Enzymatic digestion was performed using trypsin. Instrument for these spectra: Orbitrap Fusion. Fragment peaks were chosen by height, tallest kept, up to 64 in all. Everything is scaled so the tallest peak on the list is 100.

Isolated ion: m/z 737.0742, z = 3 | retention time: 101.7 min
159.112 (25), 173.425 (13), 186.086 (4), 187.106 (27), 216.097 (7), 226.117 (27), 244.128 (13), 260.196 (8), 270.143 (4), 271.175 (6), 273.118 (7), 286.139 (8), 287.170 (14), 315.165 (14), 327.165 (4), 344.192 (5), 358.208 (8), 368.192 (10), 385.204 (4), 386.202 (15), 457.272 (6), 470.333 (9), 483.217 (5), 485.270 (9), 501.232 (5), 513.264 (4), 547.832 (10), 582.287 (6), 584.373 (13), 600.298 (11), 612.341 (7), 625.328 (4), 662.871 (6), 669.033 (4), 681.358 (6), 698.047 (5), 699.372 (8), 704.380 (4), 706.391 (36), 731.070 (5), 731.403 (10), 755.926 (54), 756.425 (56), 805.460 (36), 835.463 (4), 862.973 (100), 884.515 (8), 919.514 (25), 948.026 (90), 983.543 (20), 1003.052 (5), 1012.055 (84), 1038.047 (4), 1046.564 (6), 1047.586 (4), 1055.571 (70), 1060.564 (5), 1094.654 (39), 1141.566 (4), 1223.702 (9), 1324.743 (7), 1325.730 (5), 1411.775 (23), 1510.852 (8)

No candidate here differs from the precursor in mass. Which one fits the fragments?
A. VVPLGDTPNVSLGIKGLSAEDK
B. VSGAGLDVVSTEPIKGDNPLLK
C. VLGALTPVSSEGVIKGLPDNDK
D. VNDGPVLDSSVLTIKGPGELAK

(B)
Matched fragment ions of the b and y series: 1 for A, 27 for B, 1 for C and 3 for D.

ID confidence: almost certain
Ion assignments:
mz,ion
159.112,a2
186.086,internal GAG
187.106,b2
216.097,internal SGA
226.117,b3-H2O
244.128,b3
260.196,y2
273.118,internal SGAG
286.139,internal GLD
287.170,a4
315.165,b4
385.204,internal GLDV
470.333,y4
485.270,b6
547.832,y10++
582.287,b7-H2O
584.373,y5
600.298,b7
625.328,internal PIKGDN
662.871,y12++
681.358,b8-H2O
699.372,b8
706.391,y13++
731.070,precursor-H2O+++
731.403,precursor-NH3+++
755.926,y14++
756.425,y7
805.460,y15++
862.973,y16++
884.515,y8
919.514,y17++
948.026,y18++
983.543,y19++
1003.052,y20-H2O++
1012.055,y20++
1046.564,y21-H2O++
1055.571,y21++
1094.654,y10
1223.702,y11
1324.743,y12
1411.775,y13
1510.852,y14